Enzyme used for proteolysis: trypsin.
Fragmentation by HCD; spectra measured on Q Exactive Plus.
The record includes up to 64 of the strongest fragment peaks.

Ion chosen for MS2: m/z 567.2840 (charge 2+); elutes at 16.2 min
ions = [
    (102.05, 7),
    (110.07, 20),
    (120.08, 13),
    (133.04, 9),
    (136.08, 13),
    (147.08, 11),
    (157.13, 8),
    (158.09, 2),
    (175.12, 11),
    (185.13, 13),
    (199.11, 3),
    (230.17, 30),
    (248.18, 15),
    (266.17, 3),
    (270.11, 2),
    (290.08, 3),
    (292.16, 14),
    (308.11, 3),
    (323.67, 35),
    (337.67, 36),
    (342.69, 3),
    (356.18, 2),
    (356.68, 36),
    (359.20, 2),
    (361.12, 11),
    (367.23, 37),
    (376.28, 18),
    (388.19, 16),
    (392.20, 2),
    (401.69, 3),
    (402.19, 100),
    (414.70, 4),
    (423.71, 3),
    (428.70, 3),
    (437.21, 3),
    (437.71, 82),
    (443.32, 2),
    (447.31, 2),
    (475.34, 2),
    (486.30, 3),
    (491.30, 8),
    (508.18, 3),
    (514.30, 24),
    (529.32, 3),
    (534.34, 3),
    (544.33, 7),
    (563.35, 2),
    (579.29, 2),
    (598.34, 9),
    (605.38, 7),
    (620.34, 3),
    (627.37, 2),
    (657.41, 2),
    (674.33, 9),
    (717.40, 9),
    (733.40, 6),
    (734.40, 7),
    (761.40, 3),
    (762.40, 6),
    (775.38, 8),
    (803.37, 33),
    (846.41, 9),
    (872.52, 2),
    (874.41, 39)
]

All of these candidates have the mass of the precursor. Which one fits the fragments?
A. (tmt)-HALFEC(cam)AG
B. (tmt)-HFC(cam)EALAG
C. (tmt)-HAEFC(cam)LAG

(tmt)-HFC(cam)EALAG, option B. Matched b and y ions stand at 2 for A, 8 for B and 4 for C.

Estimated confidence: 95%
Interpreted peaks:
147.08	y2
367.23	b1
514.30	b2
674.33	b3
803.37	b4
402.19	b4++
874.41	b5
437.71	b5++
428.70	b5-H2O++
486.30	a2
775.38	a4
846.41	a5
157.13	int AL-CO
185.13	int AL
290.08	int C(cam)E
308.11	int FC(cam)
361.12	int C(cam)EA
508.18	int FC(cam)EA
102.05	Imm-E
110.07	Imm-H
120.08	Imm-F
133.04	Imm-C(cam)
230.17	tag ion